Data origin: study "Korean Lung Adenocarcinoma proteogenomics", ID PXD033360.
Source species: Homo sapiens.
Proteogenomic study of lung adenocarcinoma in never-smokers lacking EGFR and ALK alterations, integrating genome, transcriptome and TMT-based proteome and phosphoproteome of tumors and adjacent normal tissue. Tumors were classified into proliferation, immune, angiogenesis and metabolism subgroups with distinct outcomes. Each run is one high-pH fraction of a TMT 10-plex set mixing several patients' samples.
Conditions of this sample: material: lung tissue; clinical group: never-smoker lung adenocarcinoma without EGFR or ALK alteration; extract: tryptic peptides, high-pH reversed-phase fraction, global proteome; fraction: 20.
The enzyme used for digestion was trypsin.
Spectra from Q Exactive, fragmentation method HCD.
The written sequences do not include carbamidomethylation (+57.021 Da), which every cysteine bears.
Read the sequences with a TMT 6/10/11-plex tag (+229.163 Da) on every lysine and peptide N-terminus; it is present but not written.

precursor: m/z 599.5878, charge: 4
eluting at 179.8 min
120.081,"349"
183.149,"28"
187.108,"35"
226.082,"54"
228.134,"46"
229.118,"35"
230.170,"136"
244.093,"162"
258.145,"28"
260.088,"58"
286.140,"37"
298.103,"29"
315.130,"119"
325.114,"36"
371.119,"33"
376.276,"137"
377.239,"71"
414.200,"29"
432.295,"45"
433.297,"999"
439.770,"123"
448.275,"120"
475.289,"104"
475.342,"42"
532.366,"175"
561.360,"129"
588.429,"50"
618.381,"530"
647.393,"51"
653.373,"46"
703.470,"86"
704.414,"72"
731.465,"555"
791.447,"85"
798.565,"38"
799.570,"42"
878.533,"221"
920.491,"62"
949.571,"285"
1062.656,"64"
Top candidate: FALGIFAINEAVESGDVGK
Conf.: 0.99
Mods: only the fixed ones
Molecular formula: C104[13C]8H177N23[15N]2O32
Intensity explained: 87%
Peak labels:
y1	376.276
y2	433.297
y3	532.366
y4	647.393
y5	704.414
y6	791.447
y7	920.491
b1	377.239
b2	448.275
b3	561.360
b4	618.381
b5	731.465
b6	878.533
b7	949.571
b8	1062.656
a5	703.470
int NE-H2O	226.082
int IN	228.134
int VE	229.118
int NE	244.093
int SGD	260.088
int NEA	315.130
int NEAV	414.200
imm. F	120.081
intact tag	230.170